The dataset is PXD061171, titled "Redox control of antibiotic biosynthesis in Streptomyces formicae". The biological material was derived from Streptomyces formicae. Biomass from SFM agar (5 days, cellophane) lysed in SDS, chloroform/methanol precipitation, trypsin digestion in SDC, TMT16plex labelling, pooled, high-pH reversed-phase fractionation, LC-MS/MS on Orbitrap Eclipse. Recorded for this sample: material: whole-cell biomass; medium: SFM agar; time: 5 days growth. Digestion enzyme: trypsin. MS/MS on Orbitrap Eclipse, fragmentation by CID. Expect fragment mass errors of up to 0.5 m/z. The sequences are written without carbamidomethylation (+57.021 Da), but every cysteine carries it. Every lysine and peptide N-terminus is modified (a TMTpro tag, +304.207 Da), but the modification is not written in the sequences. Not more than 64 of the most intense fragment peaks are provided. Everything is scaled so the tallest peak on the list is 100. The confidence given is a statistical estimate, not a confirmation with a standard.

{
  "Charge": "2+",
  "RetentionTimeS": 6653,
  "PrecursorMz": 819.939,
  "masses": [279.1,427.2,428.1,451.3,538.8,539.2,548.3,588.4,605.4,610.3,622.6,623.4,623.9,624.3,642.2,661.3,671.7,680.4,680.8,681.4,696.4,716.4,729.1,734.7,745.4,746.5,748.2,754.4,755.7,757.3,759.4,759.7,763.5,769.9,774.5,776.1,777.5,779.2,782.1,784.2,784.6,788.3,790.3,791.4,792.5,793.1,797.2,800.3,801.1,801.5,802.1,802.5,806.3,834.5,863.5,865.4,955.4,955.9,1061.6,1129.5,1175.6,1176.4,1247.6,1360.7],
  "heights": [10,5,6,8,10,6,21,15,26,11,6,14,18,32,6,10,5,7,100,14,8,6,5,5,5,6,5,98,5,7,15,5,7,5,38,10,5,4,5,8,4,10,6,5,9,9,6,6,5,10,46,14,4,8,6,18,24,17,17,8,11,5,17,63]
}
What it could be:
1. INEIDGDWLFL (prob. 0.80)
Fragment assignments: 279.1 (y2); 865.4 (y7); 661.3 (b3); 774.5 (b4); 1061.6 (b7); 1247.6 (b8); 1360.7 (b9); 757.3 (b4-NH3); 746.5 (a4)